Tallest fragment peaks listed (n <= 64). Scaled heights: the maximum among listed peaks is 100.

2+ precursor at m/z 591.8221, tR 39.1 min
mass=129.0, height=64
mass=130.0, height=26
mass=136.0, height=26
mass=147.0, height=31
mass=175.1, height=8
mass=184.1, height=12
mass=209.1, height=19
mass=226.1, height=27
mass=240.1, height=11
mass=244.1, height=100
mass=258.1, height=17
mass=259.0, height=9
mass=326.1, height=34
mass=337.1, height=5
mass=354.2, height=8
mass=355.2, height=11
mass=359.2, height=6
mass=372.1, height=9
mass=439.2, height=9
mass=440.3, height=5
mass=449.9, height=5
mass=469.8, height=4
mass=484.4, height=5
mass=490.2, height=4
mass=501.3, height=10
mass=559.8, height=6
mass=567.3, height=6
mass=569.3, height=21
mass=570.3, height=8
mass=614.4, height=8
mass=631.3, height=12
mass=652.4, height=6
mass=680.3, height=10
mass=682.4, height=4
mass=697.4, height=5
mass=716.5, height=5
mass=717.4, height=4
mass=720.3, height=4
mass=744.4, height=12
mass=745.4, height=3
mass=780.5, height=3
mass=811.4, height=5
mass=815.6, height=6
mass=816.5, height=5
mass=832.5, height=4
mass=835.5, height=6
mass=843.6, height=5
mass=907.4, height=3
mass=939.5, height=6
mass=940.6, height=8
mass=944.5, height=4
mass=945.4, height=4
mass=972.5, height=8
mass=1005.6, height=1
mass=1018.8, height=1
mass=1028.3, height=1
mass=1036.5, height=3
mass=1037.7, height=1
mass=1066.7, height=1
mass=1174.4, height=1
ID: NKEEIPLDPK (prob. 0.99)
Elemental formula: C52H87N13O18; Error: +0.4 ppm; Backbone bonds with an ion: 7 of 9; Source protein: Junctional adhesion molecule 3B (jam3b, A3KPA0)
Annotation: 129.0 y1-H2O, 147.0 y1, 226.1 b2-NH3 or y2-H2O, 244.1 y2, 354.2 b3-H2O, 355.2 b3-NH3, 359.2 y3, 372.1 b3, 501.3 b4, 569.3 y5, 570.3 y5 M+1, 614.4 b5, 682.4 y6, 811.4 y7, 939.5 b8, 940.6 y8, 1036.5 b9, 1037.7 b9 M+1

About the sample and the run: The sample was sourced from Danio rerio. Embryos dissociated with collagenase I; exosomes isolated from supernatant by ultracentrifugation; GFP-trap enrichment; nanoLC C18 100 min gradient on Orbitrap Fusion, HCD with ion trap MS2. The digesting enzyme was trypsin. Which instrument and fragmentation? LTQ Orbitrap and HCD. Fragment m/z values are accurate only to about 0.5.